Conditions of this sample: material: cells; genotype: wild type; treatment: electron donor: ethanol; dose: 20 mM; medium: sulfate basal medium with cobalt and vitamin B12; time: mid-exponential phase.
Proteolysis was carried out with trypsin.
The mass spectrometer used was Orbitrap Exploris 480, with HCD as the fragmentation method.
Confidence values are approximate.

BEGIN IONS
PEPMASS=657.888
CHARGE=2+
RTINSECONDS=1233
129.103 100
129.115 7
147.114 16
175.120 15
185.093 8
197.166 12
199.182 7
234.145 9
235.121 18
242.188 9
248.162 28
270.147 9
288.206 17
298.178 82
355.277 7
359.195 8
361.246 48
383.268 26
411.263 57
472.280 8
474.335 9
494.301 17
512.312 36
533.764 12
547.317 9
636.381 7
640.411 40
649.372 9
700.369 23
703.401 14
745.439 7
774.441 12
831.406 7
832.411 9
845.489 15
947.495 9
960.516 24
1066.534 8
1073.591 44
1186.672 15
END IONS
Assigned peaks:
* 129.103 = y1-H2O
* 147.114 = y1
* 234.145 = y2
* 242.188 = b2
* 298.178 = b6-NH3^2+
* 355.277 = b3
* 547.317 = y5
* 649.372 = p-NH3^2+
* 703.401 = y7
* 774.441 = y8
* 845.489 = y9
* 960.516 = y10
* 1073.591 = y11
* 1186.672 = y12
Plausible peptides:
1) KIIDAAGVAELSK, 99%
Backbone bonds with an ion: 9 of 12 | Residues whose order the peaks leave open: G7-V8, A9-L11